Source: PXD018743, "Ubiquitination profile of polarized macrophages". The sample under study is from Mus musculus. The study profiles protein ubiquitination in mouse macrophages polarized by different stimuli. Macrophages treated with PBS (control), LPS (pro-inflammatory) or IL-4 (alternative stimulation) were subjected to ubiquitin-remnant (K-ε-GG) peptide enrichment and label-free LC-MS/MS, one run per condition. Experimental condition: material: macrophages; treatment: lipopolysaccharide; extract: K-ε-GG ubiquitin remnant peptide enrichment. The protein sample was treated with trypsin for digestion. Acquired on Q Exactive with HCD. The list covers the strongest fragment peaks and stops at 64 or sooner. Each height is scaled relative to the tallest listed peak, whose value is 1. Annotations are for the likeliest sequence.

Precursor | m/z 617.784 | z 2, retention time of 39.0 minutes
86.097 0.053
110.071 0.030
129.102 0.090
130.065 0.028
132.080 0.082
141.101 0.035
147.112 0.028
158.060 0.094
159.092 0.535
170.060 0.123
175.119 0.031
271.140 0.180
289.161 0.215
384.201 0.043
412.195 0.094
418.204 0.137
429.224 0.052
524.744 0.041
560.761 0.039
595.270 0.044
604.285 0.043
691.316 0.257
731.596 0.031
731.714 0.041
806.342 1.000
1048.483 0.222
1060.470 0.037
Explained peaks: 175.119 [y1], 289.161 [y3], 418.204 [y4], 604.285 [y5], 691.316 [y6], 806.342 [y7], 1048.483 [y8], 524.744 [y8(2+)], 429.224 [b2], 412.195 [b2-NH3], 159.092 [immonium W]
Peptide call: WK(gg)DSWEGGR (0.99)
Share of listed intensity explained: 73%
Backbone bonds with an ion: 7 of 8
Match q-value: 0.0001
Taxon: Mus musculus
Precursor neutral mass: 1233.553 Da